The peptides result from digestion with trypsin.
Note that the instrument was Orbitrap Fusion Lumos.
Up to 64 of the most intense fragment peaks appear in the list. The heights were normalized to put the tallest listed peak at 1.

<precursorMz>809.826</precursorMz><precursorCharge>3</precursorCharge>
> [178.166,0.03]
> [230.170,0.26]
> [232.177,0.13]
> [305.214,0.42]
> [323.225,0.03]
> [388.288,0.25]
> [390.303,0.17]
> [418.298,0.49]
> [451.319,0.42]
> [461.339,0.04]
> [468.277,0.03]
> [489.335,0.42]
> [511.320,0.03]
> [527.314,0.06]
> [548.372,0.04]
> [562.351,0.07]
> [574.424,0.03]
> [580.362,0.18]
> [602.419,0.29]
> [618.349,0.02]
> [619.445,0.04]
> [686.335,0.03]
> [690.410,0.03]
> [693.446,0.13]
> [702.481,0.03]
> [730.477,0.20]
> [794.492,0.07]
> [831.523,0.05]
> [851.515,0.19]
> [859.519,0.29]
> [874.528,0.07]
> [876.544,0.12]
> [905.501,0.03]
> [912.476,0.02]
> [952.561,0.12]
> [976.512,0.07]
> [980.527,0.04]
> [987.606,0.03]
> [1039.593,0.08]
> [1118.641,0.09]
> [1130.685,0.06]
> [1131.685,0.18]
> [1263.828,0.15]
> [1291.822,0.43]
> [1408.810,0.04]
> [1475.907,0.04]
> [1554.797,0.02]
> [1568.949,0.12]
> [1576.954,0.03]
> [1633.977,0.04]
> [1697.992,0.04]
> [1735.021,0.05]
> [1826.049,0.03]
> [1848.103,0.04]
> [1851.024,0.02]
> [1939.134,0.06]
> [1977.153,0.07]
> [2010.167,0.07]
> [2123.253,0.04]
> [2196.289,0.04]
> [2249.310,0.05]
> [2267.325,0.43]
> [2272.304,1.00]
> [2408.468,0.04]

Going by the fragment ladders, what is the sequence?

At charge 3+, a precursor m/z of 809.826 gives a neutral mass of 2426.456 Da.

y series read C-terminus first; origin at water plus a proton (19.018):
y1 451.319: +432.301 = K(+304.21)
y2 580.362: +129.043 = E
y3 693.446: +113.084 = L/I
y4 794.492: +101.046 = T
y5 851.515: +57.023 = G
y6 952.561: +101.046 = T
y7 1039.593: +87.032 = S
y9 1568.949: +529.356 = a gap that could be K(+304.21) + P
y10 1697.992: +129.043 = E
y11 1826.049: +128.057 = Q
y12 1939.134: +113.085 = L/I
y13 2010.167: +71.033 = A
End of the y ladder to MH+: 417.30 = L/I with the terminal +304.21

In the b series, reading runs from the N-terminus and begins at a proton (1.007):
b1 418.298: +417.291 = L/I with the terminal +304.21
b2 489.335: +71.037 = A
b3 602.419: +113.084 = L/I
b4 730.477: +128.058 = Q
b5 859.519: +129.042 = E
b6 1291.822: +432.303 = K(+304.21)
b8 1475.907: +184.085 = a gap that could be P + S
b9 1576.954: +101.047 = T
b10 1633.977: +57.023 = G
b11 1735.021: +101.044 = T
b12 1848.103: +113.082 = L/I
b13 1977.153: +129.050 = E
Between the last b ion and the whole peptide (MH+ - H2O): 432.30 = K(+304.21)

Joining the ladders at b 1291.822 and y 1039.593: 97.06 = P

Match = [TMTpro]-LALQEK[TMTpro]PSTGTLEK[TMTpro], mass (calc.) = 2426.457 Da. Telling L from I takes more than these masses.

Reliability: 0.99
Peak labels: 451.319 [y1]; 580.362 [y2]; 693.446 [y3]; 794.492 [y4]; 851.515 [y5]; 952.561 [y6]; 1039.593 [y7]; 1568.949 [y9]; 1697.992 [y10]; 1826.049 [y11]; 1939.134 [y12]; 2010.167 [y13]; 418.298 [b1]; 489.335 [b2]; 602.419 [b3]; 730.477 [b4]; 859.519 [b5]; 1291.822 [b6]; 1475.907 [b8]; 1576.954 [b9]; 1633.977 [b10]; 1735.021 [b11]; 1848.103 [b12]; 1977.153 [b13]; 562.351 [y2-H2O]; 1118.641 [y8-H2O]; 390.303 [a1]; 461.339 [a2]; 574.424 [a3]; 702.481 [a4]; 831.523 [a5]; 1263.828 [a6]; 690.410 [internal-QEK[TMTpro]]; 305.214 [whole tag]